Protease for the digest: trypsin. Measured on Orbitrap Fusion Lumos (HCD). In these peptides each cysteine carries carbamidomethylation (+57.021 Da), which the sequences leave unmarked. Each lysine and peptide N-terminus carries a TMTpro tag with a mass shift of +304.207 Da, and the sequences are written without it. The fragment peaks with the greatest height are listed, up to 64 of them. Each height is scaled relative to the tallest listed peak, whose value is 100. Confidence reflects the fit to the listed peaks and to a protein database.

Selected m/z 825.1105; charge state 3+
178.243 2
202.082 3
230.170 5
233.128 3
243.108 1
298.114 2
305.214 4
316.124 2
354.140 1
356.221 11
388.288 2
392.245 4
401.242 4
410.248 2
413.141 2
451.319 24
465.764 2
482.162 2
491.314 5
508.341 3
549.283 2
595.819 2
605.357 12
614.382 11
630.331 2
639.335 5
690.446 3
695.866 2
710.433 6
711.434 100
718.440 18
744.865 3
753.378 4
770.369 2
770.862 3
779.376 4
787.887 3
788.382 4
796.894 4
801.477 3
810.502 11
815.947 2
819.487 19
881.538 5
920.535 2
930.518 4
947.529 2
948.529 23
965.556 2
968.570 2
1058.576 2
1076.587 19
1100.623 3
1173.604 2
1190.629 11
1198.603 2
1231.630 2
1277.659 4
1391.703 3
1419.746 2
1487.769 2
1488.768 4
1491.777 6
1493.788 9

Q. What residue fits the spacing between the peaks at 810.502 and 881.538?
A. Gap 71.036: alanine (A), residue mass 71.037.

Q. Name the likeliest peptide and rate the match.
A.
* SVNLTEQNSNNSAVPYK, almost certain, 99%

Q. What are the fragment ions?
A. 202.082: internal NS, 243.108: internal QN, 298.114: internal NSN-18, 305.214: cleaved tag, 316.124: internal NSN, 356.221: y3(2+), 392.245: b1, 451.319: y1, 491.314: b2, 605.357: b3, 614.382: y2, 690.446: a4, 711.434: y3, 718.440: b4, 801.477: b5-18, 810.502: y4, 819.487: b5, 881.538: y5, 920.535: a6, 930.518: b6-18, 948.529: b6, 968.570: y6, 1058.576: b7-18, 1076.587: b7, 1173.604: b8-17, 1190.629: b8, 1277.659: b9, 1391.703: b10

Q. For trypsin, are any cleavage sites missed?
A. Zero.

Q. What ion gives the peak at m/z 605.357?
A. That's b3 at m/z 605.357, in other words the first 3 residues (SVN), charge 1+.

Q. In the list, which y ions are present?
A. y1, y2, y3, y4, y5 and y6.

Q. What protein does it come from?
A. Supervillin (SVIL, O95425), residues 1425 to 1441.